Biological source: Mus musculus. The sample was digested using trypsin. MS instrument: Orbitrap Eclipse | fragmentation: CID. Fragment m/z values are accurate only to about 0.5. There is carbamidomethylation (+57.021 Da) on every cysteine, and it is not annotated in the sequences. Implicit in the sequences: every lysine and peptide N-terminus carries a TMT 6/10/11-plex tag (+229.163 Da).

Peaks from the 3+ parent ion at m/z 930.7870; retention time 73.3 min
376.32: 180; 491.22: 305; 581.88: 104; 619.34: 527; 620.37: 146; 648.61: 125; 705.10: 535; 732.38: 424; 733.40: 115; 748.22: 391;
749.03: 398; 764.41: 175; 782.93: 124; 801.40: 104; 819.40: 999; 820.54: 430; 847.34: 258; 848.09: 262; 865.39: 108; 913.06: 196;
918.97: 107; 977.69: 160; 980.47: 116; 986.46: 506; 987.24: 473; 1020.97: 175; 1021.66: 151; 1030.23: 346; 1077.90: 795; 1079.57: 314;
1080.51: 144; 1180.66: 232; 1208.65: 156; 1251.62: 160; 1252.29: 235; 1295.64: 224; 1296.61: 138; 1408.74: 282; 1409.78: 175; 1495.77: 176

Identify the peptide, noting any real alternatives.
1. STTSSATDSLDLSSEFLSLQDSGGR (high, 99%)

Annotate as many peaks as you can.
376.32 = y4, 491.22 = y5, 619.34 = y6, 620.37 = y6 isotope, 648.61 = y12 2+, 705.10 = b12 2+, 732.38 = y7, 733.40 = y7 isotope, 748.22 = y14 2+ or b13 2+, 764.41 = b6, 782.93 = b14-H2O 2+, 801.40 = y8-H2O, 819.40 = y8, 820.54 = y8 isotope, 847.34 = b15-H2O 2+ or b7-H2O, 865.39 = b7, 977.69 = b17-H2O 2+, 980.47 = b8, 986.46 = b17 2+, 1020.97 = b18-H2O 2+, 1030.23 = b18 2+, 1077.90 = b19-H2O 2+, 1079.57 = y10, 1080.51 = y10 isotope, 1180.66 = b10, 1208.65 = y11, 1251.62 = b22 2+, 1295.64 = y12 or b11, 1408.74 = b12, 1409.78 = b12 isotope, 1495.77 = y14 or b13

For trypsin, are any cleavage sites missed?
There are none.

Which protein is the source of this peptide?
ATPase family AAA domain-containing protein 2 (Atad2, G3X963), residues 14 to 38.

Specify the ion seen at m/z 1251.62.
The peak at m/z 1251.62 is the ion b22 2+, which here means the first 22 residues (STTSSATDSLDLSSEFLSLQDS), charge 2+.

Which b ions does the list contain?
b6, b7, b8, b10, b12, b17, b18 and b22.